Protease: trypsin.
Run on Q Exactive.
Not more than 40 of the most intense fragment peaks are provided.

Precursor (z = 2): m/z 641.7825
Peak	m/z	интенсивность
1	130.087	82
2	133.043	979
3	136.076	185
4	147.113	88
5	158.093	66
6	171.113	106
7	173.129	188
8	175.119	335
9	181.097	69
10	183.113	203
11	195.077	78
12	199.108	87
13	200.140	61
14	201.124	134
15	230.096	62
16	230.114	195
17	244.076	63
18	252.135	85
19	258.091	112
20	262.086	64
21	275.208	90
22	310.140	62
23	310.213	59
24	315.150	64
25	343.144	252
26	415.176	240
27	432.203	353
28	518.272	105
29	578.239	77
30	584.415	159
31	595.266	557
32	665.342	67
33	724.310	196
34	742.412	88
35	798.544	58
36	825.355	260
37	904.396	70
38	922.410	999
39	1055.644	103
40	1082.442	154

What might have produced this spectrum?
VTC[+57.0215]PTEYPC[+57.0215]R - 99%

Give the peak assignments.
133.043 [imm. C(cam)], 136.076 [imm. Y], 158.093 [y1-NH3], 171.113 [internal PT-CO], 173.129 [a2], 175.119 [y1], 181.097 [internal PT-H2O], 183.113 [b2-H2O], 199.108 [internal PT], 201.124 [b2], 230.096 [internal C[+57.0215]P-CO], 244.076 [internal TC[+57.0215]-H2O], 258.091 [internal C[+57.0215]P], 262.086 [internal TC[+57.0215]], 343.144 [b3-H2O], 415.176 [y3-NH3], 432.203 [y3], 578.239 [y4-NH3], 595.266 [y4], 724.310 [y5], 825.355 [y6], 904.396 [y7-H2O], 922.410 [y7], 1082.442 [y8]

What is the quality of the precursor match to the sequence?
Error in ppm: +1.8 (calculated m/z 641.7814).

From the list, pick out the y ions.
y1, y3, y4, y5, y6, y7 and y8.

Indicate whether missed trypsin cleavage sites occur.
Missed cleavages: none.